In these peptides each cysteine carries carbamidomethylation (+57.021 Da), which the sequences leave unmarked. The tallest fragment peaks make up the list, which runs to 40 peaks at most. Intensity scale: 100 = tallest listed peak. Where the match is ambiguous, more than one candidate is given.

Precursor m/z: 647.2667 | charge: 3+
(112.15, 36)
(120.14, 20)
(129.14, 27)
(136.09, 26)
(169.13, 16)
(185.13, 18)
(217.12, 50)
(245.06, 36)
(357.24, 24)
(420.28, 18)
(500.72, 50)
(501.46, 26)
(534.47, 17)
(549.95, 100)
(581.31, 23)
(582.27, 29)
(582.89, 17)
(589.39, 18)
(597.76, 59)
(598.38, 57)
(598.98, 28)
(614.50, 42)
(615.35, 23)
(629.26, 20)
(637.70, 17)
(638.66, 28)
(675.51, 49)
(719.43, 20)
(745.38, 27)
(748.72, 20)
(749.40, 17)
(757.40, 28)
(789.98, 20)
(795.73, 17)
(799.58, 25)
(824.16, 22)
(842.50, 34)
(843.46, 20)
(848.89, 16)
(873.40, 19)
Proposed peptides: {"DETFGEYS(ph)DSDEKPLK": "about even, 55%", "DETFGEYSDS(ph)DEKPLK": "about even, 45%"}
The fragments leave the site open.
Taxon: Homo sapiens
Precursor neutral mass: 1938.778 Da
Peak identities for the first candidate:
F immonium 120.14
y1-H2O 129.14
Y immonium 136.09
a2 217.12
b2 245.06
y3 357.24
y9-H3PO4++ 500.72
y9++ 549.95
y10-H3PO4++ 582.27
y12-H3PO4++ 675.51
b12-H2O++ 719.43
b7 842.50
b7 isotope 843.46

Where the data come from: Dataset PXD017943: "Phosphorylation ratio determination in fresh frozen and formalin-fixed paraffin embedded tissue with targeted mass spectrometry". Source species: Homo sapiens. Sample conditions: material: fresh frozen brain tissue; clinical group: normal brain. Measured on Orbitrap Fusion Lumos. Fragment tolerance: 0.5 m/z.